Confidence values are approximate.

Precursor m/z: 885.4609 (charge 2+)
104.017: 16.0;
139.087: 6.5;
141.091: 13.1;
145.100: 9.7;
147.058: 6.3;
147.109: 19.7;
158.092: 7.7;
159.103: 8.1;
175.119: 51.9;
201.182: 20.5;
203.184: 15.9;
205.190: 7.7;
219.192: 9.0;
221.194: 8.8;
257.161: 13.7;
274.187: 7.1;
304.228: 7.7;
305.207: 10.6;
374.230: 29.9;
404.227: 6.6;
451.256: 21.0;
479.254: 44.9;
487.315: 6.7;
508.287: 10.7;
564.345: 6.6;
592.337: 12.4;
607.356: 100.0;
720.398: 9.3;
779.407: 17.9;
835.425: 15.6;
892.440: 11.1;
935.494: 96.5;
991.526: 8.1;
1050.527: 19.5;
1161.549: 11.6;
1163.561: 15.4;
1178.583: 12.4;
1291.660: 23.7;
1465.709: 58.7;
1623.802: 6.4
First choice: [+304.2054]-C[+71.0371]LQDGVGDVSFVR [0.90]
Molecular formula: C69[13C]7H124N21[15N]O24S
Calculated mass: 1768.9085 Da
Precursor mass error: -0.7 ppm
Intensity explained: 67%
Cleavages seen: 10 of 12
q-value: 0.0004
Taxon: Capra hircus
Precursor neutral mass: 1768.907 Da
Order not fixed by the main ion series: G7-D8, S10-F11
Ion assignments: [(175.12, "y1"), (274.19, "y2"), (508.29, "y4"), (607.36, "y5"), (779.41, "y7"), (935.49, "y9"), (1050.53, "y10"), (1178.58, "y11"), (1291.66, "y12"), (479.25, "b1"), (592.34, "b2"), (720.40, "b3"), (835.43, "b4"), (892.44, "b5"), (991.53, "b6"), (1163.56, "b8"), (158.09, "y1-NH3"), (257.16, "y2-NH3"), (404.23, "y3-NH3"), (1161.55, "y11-NH3"), (451.26, "a1"), (564.35, "a2")]

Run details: The sample derives from Capra hircus. Sample conditions: strain: Anhui white goat; material: ovary; itraq mix: prepubertal and pubertal ovaries. Proteolysis: trypsin. Instrument: Q Exactive HF.